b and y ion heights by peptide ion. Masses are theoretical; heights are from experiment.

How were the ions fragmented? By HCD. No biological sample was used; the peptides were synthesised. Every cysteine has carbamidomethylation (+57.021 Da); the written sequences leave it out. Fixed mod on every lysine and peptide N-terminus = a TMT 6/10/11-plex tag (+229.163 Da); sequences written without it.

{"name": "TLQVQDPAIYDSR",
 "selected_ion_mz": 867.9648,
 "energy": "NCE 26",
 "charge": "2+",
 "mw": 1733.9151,
 "msms": [[175.119, 3, "y1"], [262.151, 40, "y2"], [331.218, 7, "b1"], [377.178, 1, "y3"], [444.302, 8, "b2"], [540.241, 3, "y4"], [572.361, 11, "b3"], [671.429, 11, "b4"], [799.488, 6, "b5"], [821.415, 100, "y7"], [914.514, 91, "b6"], [936.442, 4, "y8"], [1064.501, 6, "y9"], [1082.604, 4, "b8"], [1163.569, 5, "y10"], [1195.688, 5, "b9"], [1291.628, 5, "y11"], [1358.752, 2, "b10"], [1404.712, 6, "y12"], [1473.779, 18, "b11"], [1560.811, 1, "b12"]]}

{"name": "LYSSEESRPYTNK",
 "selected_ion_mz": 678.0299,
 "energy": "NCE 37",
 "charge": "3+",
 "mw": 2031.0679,
 "msms": [[343.254, 29, "b1"], [376.276, 20, "y1"], [426.245, 6, "y5 2+"], [490.319, 13, "y2"], [506.318, 12, "b2"], [547.811, 36, "y7 2+"], [591.366, 17, "y3"], [593.350, 10, "b3"], [612.333, 8, "y8 2+"], [676.854, 2, "y9 2+"], [680.382, 11, "b4"], [720.370, 4, "y10 2+"], [721.362, 2, "b10 2+"], [754.430, 11, "y4"], [763.886, 8, "y11 2+"], [809.424, 23, "b5"], [828.907, 3, "b12 2+"], [845.418, 21, "y12 2+"], [851.482, 47, "y5"], [938.467, 100, "b6"], [1025.499, 6, "b7"], [1094.616, 2, "y7"]]}

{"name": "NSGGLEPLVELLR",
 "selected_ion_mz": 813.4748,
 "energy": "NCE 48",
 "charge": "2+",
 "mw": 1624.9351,
 "msms": [[175.119, 100, "y1"], [288.203, 15, "y2"], [344.213, 41, "b1"], [401.287, 32, "y3"], [431.245, 17, "b2"], [488.267, 16, "b3"], [530.330, 10, "y4"], [545.288, 72, "b4"], [629.398, 6, "y5"], [658.372, 53, "b5"], [787.415, 94, "b6"], [839.535, 34, "y7"], [884.468, 10, "b7"], [968.578, 2, "y8"], [997.552, 12, "b8"], [1096.620, 2, "b9"], [1138.683, 2, "y10"], [1195.704, 3, "y11"], [1225.663, 2, "b10"], [1282.737, 3, "y12"], [1451.831, 2, "b12"]]}

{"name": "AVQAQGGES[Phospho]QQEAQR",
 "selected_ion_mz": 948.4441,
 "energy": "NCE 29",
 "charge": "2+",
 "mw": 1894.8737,
 "msms": [[175.119, 68, "y1"], [301.207, 70, "b1"], [303.178, 23, "y2"], [374.215, 72, "y3"], [400.276, 100, "b2"], [503.257, 24, "y4"], [528.334, 87, "b3"], [599.371, 61, "b4"], [727.430, 85, "b5"], [759.374, 78, "y6"], [784.451, 31, "b6"], [970.516, 31, "b8"], [1169.458, 36, "y10"]]}

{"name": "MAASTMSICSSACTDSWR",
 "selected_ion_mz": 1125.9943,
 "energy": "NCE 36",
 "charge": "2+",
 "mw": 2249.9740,
 "msms": [[175.119, 38, "y1"], [361.211, 63, "b1"], [432.248, 48, "b2"], [448.230, 100, "y3"], [503.285, 32, "b3"], [590.317, 34, "b4"], [691.365, 25, "b5"], [822.405, 31, "b6"], [909.437, 44, "b7"], [982.405, 16, "y8"], [1022.521, 16, "b8"], [1069.437, 18, "y9"], [1229.467, 27, "y10"], [1342.551, 23, "y11"], [1429.583, 28, "y12"], [1560.624, 24, "y13"], [1748.704, 16, "y15"], [1890.778, 20, "y17"]]}

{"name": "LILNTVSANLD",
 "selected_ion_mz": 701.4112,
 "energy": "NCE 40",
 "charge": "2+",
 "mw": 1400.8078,
 "msms": [[134.045, 1, "y1"], [247.129, 14, "y2"], [343.254, 48, "b1"], [361.172, 2, "y3"], [456.338, 85, "b2"], [569.422, 77, "b3"], [683.465, 100, "b4"], [784.513, 92, "b5"], [883.581, 20, "b6"], [970.613, 13, "b7"], [1041.651, 3, "b8"], [1155.693, 4, "b9"]]}

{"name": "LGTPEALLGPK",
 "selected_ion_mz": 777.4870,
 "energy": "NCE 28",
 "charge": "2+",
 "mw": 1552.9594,
 "msms": [[343.254, 38, "b1"], [400.276, 18, "b2"], [473.328, 56, "y2"], [501.323, 100, "b3"], [527.329, 7, "y8 2+"], [530.350, 79, "y3"], [643.434, 38, "y4"], [727.419, 24, "b5"], [756.518, 15, "y5"], [798.456, 18, "b6"], [827.555, 23, "y6"], [911.540, 36, "b7"], [956.598, 4, "y7"], [1024.624, 50, "b8"], [1053.651, 88, "y8"], [1081.646, 28, "b9"], [1154.698, 6, "y9"], [1211.720, 29, "y10"]]}

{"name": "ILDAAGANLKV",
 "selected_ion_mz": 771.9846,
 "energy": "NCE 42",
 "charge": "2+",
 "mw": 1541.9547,
 "msms": [[118.086, 3, "y1"], [343.254, 76, "b1"], [456.338, 24, "b2"], [475.344, 34, "y2"], [571.365, 100, "b3"], [588.428, 16, "y3"], [642.402, 30, "b4"], [702.471, 14, "y4"], [713.440, 26, "b5"], [770.461, 20, "b6"], [773.508, 10, "y5"], [830.530, 14, "y6"], [841.498, 15, "b7"], [901.567, 9, "y7"], [955.541, 18, "b8"], [972.604, 14, "y8"], [1068.625, 7, "b9"], [1087.631, 7, "y9"], [1200.715, 7, "y10"]]}